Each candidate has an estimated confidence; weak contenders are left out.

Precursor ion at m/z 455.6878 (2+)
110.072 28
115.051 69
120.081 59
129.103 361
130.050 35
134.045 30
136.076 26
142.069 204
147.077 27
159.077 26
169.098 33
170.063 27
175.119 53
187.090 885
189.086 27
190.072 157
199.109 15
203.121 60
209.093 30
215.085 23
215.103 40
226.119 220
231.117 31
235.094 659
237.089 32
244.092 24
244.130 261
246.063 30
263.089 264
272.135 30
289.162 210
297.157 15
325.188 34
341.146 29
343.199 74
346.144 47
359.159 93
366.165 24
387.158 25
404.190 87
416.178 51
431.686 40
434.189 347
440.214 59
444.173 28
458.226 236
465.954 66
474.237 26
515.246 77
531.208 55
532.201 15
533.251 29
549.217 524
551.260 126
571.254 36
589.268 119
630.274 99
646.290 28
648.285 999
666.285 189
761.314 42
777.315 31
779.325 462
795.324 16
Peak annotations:
y1+: 134.045
y4+: 434.189
y5+: 549.217
y6+: 648.285
y7+: 779.325
b2+: 263.089
y4-H2O+: 416.178
y5-H2O+: 531.208
y6-H2O+: 630.274
y7-H2O+: 761.314
a2+: 235.094
internal MV-CO: 203.121
internal VD: 215.103
internal MV: 231.117
internal DK: 244.130
internal VDK: 343.199
internal MVD: 346.144
internal DKD: 359.159
internal VDKD: 458.226
internal MVDK: 474.237
ID: MMVDKDGD
Estimated probability: 0.99
PTMs: none
Molecular formula: C35H59N9O15S2
Calculated mass: 909.3572 Da
Error: +4.2 ppm
Backbone bonds with an ion: 5 of 7
From protein: T-complex protein 1 subunit epsilon (CCT5, P48643)
Neutral mass: 909.361 Da

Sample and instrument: organism=Homo sapiens. The data were collected using HCD fragmentation.